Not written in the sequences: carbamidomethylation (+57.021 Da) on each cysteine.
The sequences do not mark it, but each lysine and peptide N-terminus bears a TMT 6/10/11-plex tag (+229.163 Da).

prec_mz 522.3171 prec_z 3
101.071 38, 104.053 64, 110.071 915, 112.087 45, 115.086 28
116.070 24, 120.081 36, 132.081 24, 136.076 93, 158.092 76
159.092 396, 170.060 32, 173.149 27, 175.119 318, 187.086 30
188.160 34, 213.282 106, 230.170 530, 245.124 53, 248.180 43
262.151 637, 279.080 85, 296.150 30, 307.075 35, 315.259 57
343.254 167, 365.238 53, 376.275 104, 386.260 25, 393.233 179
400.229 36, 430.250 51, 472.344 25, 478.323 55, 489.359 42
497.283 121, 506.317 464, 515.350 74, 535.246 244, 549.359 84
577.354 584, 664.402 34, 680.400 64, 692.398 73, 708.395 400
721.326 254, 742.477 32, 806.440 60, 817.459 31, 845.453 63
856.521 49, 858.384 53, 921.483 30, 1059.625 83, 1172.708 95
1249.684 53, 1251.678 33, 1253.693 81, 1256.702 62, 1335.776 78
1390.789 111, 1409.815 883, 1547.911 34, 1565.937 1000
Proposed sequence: YLWNNIKR - 99%
Chemical formula: C68[13C]8H119N17[15N]2O16; Calculated monoisotopic mass: 1563.9291 Da; Backbone bonds with an ion: 5 of 7; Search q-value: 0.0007; From protein: Calpain small subunit 1 (CAPNS1, P04632); Position in protein: 166-173; Species: Homo sapiens; Stretches of unproven order: N5-K7
Peak assignments:
m/z 112.087: Imm-R-NH3
m/z 136.076: Imm-Y
m/z 158.092: y1-NH3
m/z 159.092: Imm-W
m/z 175.119: y1
m/z 230.170: whole tag
m/z 365.238: a1
m/z 393.233: b1
m/z 478.323: a2
m/z 506.317: b2
m/z 515.350: y2-NH3
m/z 664.402: a3
m/z 692.398: b3
m/z 742.477: y4-NH3
m/z 806.440: b4
m/z 856.521: y5-NH3
m/z 1059.625: y6
m/z 1172.708: y7

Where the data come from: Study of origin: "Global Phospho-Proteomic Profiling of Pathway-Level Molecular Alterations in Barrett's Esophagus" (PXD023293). Sample organism: Homo sapiens. The protease here was trypsin. Analysis was carried out on Q Exactive HF-X. These are deconvoluted peaks, so an ion of higher charge, the precursor included, can appear at its 1+ m/z.